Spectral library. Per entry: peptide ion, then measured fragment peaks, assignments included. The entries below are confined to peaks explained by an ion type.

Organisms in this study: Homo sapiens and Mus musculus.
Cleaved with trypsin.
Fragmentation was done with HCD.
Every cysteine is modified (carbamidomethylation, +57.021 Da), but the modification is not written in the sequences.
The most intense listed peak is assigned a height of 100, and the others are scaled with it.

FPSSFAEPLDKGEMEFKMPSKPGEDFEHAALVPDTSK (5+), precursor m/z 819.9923
- 110.0712 35 Imm-H
- 120.0807 92 Imm-F
- 129.1022 73 y1-H2O
- 147.1127 20 y1
- 217.1337 39 a2
- 234.1447 11 y2
- 245.1281 38 b2
- 332.1612 11 b3
- 335.1934 24 y3
- 401.1798 11 b4-H2O
- 419.1923 12 b4
- 519.7813 21 y10^2
- 547.2721 63 y5
- 571.6083 12 y16^3
- 619.2729 13 PSSFAE internal
- 646.3387 21 y6
- 675.6718 21 y19^3
- 719.3498 13 y20^3
- 759.4256 26 y7
- 766.3389 26 b7
- 790.5800 51 y36^5
- 790.7811 87 y36^5 iso1
- 790.9813 100 y36^5 iso2
- 791.1810 77 y36^5 iso3
- 795.3847 20 b21^3
- 799.8737 15 y15-NH3^2
- 811.0726 12 y22^3
- 816.3920 13 p-H2O^5
- 816.5949 14 p-NH3^5
- 816.7924 17 p-NH3^5 iso1
- 816.9930 15 p-NH3^5 iso2
- 830.4626 45 y8
- 856.9111 63 y16^2
- 901.5045 33 y9
- 962.4559 10 b17-NH3^2
- 1012.9966 54 y19^2
- 1021.5200 26 y10-NH3
- 1078.5358 20 y20^2
- 1110.8785 16 y30^3
Reliability: 99%

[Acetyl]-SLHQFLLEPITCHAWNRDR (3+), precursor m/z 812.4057
- 110.0712 77 Imm-H
- 120.0808 14 Imm-F
- 175.1188 30 y1
- 183.1488 7 PI-CO internal
- 211.1447 4 PI internal
- 215.1391 4 a2
- 251.1497 5 LH internal
- 266.1229 11 HQ internal
- 352.1991 11 a3
- 380.1931 27 b3
- 508.2525 28 b4
- 655.3214 15 b5
- 656.3098 5 y10-NH3^2
- 704.8316 7 y11-NH3^2
- 713.3449 32 y11^2
- 731.6956 27 y17^3
- 768.4036 12 b6
- 777.8652 17 y12^2
- 806.4080 14 p-H2O^3
- 806.7345 23 p-NH3^3
- 825.4030 6 y13-H2O^2
- 834.4088 35 y13^2
- 881.9454 4 y14-H2O^2
- 882.4380 6 y14-NH3^2
- 890.9500 44 y14^2
- 954.4575 4 y7
- 955.9750 8 y15-NH3^2
- 964.4824 100 y15^2
- 1010.5214 8 b8
- 1019.5145 13 y16-H2O^2
- 1020.0061 28 y16-NH3^2
- 1028.5151 70 y16^2
- 1088.5349 3 y17-NH3^2
- 1097.0430 9 y17^2
Reliability: 99%

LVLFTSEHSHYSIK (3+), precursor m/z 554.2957
- 110.0712 26 Imm-H
- 120.0806 81 Imm-F
- 129.1021 37 y1-H2O
- 130.0863 11 y1-NH3
- 136.0757 17 Imm-Y
- 147.1126 28 y1
- 173.1287 6 SI-CO internal
- 185.1646 100 a2
- 201.1234 11 SI internal
- 213.1594 46 b2
- 233.1649 32 LF-CO internal
- 249.1236 6 FT internal
- 261.1599 15 LF internal
- 347.2298 9 y3
- 436.2212 5 y7^2
- 510.2877 9 y4
- 544.2582 12 y9^2
- 585.7808 6 y10-H2O^2
- 594.7877 31 y10^2
- 647.3494 7 y5
- 659.3162 8 y11-H2O^2
- 668.3200 31 y11^2
- 715.8565 8 y12-H2O^2
- 716.3584 11 y12-H2O^2 iso1
- 724.8619 41 y12^2
- 734.3830 12 y6
- 871.4319 14 y7
- 1000.4807 5 y8
- 1087.5123 18 y9
- 1188.5714 18 y10
Reliability: 99%

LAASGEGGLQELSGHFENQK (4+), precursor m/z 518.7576
- 110.0714 42 Imm-H
- 120.0806 100 Imm-F
- 129.1019 65 y1-H2O
- 130.0863 24 y1-NH3
- 147.1127 49 y1
- 157.1333 54 a2
- 185.1299 51 b2
- 228.1348 9 GGL internal
- 230.1150 9 AAS internal
- 244.0934 10 GEG internal
- 258.1429 10 y2-NH3
- 389.2150 17 y3
- 400.2191 10 b5
- 401.6951 16 y6^2
- 430.2086 10 y7^2
- 473.7225 53 y8^2
- 529.2702 8 b6
- 530.2686 37 y9^2
- 585.7844 24 y10-H2O^2
- 594.7844 35 y10^2
- 615.3118 15 a8
- 625.2932 25 b8-H2O
- 643.2975 27 b8
- 649.8062 33 y11-H2O^2
- 650.3030 78 y11-NH3^2
- 658.8129 23 y11^2
- 665.3244 46 y5
- 772.3738 30 y14^2
- 802.3889 13 y6
- 859.4089 25 y7
- 929.4034 9 y8-NH3
- 946.4380 47 y8
- 1059.5187 21 y9
- 1188.5603 13 y10
Reliability: 99%